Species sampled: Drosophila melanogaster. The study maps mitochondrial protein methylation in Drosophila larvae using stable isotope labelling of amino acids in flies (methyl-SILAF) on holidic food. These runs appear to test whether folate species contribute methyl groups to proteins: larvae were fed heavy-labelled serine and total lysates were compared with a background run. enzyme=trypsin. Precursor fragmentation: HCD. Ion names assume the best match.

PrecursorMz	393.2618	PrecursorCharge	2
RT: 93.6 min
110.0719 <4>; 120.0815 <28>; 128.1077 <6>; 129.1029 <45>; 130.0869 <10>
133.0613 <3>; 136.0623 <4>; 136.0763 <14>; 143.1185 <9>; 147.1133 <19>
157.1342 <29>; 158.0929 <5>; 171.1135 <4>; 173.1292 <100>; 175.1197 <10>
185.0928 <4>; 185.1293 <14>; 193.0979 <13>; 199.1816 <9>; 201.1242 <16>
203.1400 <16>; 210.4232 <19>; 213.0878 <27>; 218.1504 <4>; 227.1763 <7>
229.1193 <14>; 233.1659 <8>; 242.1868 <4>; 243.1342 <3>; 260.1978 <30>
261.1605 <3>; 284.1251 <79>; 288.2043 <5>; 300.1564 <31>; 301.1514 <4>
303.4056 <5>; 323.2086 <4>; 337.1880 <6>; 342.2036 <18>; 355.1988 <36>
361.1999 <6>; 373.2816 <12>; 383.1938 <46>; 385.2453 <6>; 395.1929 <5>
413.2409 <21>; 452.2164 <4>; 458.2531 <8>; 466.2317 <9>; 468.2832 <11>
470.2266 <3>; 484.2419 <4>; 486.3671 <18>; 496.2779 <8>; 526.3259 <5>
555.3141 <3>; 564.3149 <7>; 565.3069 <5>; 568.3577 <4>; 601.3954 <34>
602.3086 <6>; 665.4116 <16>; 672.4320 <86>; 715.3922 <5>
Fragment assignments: 147.1133 -> y1 +K; 260.1978 -> y2 +L; 373.2816 -> y3 +L; 486.3671 -> y4 +L; 601.3954 -> y5 +D; 672.4320 -> y6 +A; 185.1293 -> b2 +IA; 300.1564 -> b3 +D; 413.2409 -> b4 +L; 526.3259 -> b5 +L; 129.1029 -> y1-H2O; 130.0869 -> y1-NH3; 242.1868 -> y2-H2O; 157.1342 -> a2; 385.2453 -> a4; 342.2036 -> internal DLL
Shortlist:
1. IADLLLK | likely, 75%
2. IADILLK | unlikely, 20%
The sequence fits with Ile and with Leu.
Neutral mass: 784.509 Da